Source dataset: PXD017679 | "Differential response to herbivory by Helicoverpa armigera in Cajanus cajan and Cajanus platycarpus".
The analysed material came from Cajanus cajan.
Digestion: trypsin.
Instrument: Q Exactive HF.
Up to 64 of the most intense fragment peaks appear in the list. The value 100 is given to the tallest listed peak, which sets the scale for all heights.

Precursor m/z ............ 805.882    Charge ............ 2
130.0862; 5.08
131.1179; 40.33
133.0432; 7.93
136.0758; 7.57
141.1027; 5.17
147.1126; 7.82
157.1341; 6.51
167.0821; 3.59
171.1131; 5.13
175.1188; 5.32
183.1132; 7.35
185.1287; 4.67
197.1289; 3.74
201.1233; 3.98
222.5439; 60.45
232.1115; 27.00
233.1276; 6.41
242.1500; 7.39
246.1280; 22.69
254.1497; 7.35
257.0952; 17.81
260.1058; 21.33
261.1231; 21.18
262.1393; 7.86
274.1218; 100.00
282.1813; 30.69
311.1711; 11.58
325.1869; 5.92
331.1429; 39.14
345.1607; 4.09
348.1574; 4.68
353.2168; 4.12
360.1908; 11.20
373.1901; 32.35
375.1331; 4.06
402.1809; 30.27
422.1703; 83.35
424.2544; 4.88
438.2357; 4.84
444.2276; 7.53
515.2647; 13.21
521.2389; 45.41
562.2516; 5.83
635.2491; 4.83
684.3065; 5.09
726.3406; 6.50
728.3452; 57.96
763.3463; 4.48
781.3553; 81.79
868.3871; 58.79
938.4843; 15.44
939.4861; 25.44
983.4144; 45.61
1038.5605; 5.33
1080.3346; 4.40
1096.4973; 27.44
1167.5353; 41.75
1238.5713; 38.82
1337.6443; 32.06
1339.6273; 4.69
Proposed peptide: IC[Carbamidomethyl]VAALDSPYVC[Carbamidomethyl]DK
Est. probability: 99%
Modifications: carbamidomethylation on C2 and carbamidomethylation on C12
Molecular formula: C69H111N17O23S2
Monoisotopic mass: 1609.7480 Da
Cleavages seen: 12 of 13
Protein: NAD(P)-binding domain-containing protein (KK1_042549, A0A151R149)
Location: 529-542
Species: Cajanus cajan
Assignments:
- y1-NH3, 130.0862
- Imm-C(cam), 133.0432
- Imm-Y, 136.0758
- y1, 147.1126
- internal AL-CO, 157.1341
- internal VA, 171.1131
- internal AL, 185.1287
- internal C[Carbamidomethyl]V-CO, 232.1115
- internal PY-CO, 233.1276
- internal VAA, 242.1500
- a2, 246.1280
- internal C[Carbamidomethyl]V, 260.1058
- internal PY, 261.1231
- y2, 262.1393
- b2, 274.1218
- internal C[Carbamidomethyl]VA, 331.1429
- internal SPY, 348.1574
- internal PYV, 360.1908
- b3, 373.1901
- internal VC[Carbamidomethyl]D, 375.1331
- internal C[Carbamidomethyl]VAA, 402.1809
- y3, 422.1703
- b4, 444.2276
- b5, 515.2647
- y4, 521.2389
- internal PYVC[Carbamidomethyl]D, 635.2491
- y5, 684.3065
- y6-H2O, 763.3463
- y6, 781.3553
- y7, 868.3871
- y8, 983.4144
- y9, 1096.4973
- y10, 1167.5353
- y11, 1238.5713
- y12, 1337.6443